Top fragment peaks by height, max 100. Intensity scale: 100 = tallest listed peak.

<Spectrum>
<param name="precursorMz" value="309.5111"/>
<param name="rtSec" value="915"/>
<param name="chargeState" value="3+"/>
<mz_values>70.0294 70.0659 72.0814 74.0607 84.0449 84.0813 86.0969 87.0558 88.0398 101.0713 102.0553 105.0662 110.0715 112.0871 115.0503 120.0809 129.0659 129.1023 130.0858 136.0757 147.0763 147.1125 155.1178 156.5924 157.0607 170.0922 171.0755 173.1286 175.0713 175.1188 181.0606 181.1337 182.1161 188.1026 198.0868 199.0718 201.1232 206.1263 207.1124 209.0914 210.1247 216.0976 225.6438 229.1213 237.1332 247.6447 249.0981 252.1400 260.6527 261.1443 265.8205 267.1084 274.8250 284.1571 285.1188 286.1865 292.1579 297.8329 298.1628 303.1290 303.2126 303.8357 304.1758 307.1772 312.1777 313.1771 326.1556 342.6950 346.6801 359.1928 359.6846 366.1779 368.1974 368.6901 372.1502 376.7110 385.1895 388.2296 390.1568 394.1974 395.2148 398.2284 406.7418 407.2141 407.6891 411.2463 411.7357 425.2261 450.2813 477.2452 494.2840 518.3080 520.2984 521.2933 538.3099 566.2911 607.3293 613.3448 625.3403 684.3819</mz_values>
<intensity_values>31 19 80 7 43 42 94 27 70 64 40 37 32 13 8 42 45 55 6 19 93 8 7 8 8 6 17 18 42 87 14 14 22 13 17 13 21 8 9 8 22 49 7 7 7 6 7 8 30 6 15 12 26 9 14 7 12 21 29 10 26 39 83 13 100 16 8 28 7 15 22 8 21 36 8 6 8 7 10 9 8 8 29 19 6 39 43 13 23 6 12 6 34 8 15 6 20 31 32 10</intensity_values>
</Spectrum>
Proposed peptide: NKAYFKR (confident)
PTMs: none; Bond coverage: 6 of 6; Stretches of unproven order: none
Fragment annotation: 175.1188 -> y1 +R, 303.2126 -> y2 +K, 450.2813 -> y3 +F, 225.6438 -> y3^2+, 613.3448 -> y4 +Y, 307.1772 -> y4^2+, 684.3819 -> y5 +A, 342.6950 -> y5^2+, 406.7418 -> y6^2+ +K, 477.2452 -> b4, 376.7110 -> b6^2+ +FK, 398.2284 -> y6-NH3^2+, 368.1974 -> b6-NH3^2+, 87.0558 -> a1, 286.1865 -> a3, 303.8357 -> parent-NH3^3+, 84.0813 -> K-NH3 immonium, 112.0871 -> R-NH3 immonium, 120.0809 -> F immonium, 136.0757 -> Y immonium

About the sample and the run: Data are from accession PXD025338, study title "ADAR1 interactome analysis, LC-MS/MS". The origin of the sample is Homo sapiens. Conditions of this sample: strain: HEK-293T; material: cells. Digested with trypsin. Spectra from Q Exactive, fragmentation method HCD.